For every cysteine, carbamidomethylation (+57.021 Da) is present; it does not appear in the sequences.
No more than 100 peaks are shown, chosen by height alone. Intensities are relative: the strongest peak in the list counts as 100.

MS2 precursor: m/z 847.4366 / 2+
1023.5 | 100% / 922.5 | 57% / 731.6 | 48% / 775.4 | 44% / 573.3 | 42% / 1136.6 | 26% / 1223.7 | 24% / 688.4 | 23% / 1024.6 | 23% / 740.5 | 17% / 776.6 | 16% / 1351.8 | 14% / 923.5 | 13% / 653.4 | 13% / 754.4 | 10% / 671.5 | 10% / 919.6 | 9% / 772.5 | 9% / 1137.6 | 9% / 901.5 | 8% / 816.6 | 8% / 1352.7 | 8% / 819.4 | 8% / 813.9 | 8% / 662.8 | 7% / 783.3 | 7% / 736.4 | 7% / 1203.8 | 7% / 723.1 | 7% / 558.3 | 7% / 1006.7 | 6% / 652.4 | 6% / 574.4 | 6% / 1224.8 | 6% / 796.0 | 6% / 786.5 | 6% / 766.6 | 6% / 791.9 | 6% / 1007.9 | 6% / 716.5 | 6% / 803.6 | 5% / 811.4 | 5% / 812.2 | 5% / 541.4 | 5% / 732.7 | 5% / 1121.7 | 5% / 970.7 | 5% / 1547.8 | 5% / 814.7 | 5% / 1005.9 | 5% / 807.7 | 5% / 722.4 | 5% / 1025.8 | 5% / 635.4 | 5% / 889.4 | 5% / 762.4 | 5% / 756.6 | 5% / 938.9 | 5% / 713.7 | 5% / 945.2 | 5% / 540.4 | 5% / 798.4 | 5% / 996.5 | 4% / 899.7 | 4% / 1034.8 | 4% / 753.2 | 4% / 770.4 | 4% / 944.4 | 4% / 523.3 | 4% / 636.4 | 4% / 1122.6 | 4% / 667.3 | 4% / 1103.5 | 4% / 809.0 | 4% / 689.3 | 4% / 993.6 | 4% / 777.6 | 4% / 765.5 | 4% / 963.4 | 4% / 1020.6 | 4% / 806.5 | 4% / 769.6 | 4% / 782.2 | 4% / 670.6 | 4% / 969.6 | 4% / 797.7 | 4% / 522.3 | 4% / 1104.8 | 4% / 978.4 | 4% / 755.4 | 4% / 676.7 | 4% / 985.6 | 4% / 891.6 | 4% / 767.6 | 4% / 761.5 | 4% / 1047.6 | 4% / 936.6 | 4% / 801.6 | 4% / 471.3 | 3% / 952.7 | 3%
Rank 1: TLQQSITFSDPESIK (almost certain)
Precursor error: +1.0 ppm
Bond coverage: 10 of 14
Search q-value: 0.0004
Species: Mesomycoplasma hyopneumoniae
Cleavage: one end was not made by the enzyme
Stretches of unproven order: T1-L2, P11-I14
Fragment matches: [(471.3, "b4"), (540.4, "b5-H2O"), (541.4, "b5-NH3"), (558.3, "b5"), (573.3, "y5"), (574.4, "y5 isotope"), (653.4, "b6-H2O"), (671.5, "b6"), (688.4, "y6"), (689.3, "y6 isotope"), (731.6, "y13-H2O++"), (740.5, "y13++"), (754.4, "b7-H2O"), (772.5, "b7"), (775.4, "y7"), (901.5, "b8-H2O"), (919.6, "b8"), (922.5, "y8"), (923.5, "y8 isotope"), (1023.5, "y9"), (1024.6, "y9 isotope"), (1121.7, "b10"), (1122.6, "b10 isotope"), (1136.6, "y10"), (1137.6, "y10 isotope"), (1223.7, "y11"), (1224.8, "y11 isotope"), (1351.8, "y12"), (1352.7, "y12 isotope"), (1547.8, "b14")]

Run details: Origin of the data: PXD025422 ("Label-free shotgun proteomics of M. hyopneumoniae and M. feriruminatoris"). Organisms in this study: Mesomycoplasma hyopneumoniae 232 and Mycoplasma feriruminatoris. The sample: strain: 232; material: cells; medium: Hayflick medium without glucose with 0.5% sodium pyruvate; time: 48 h growth. enzyme=trypsin. Measured on LTQ Orbitrap Velos (CID). Fragment tolerance: 0.5 m/z.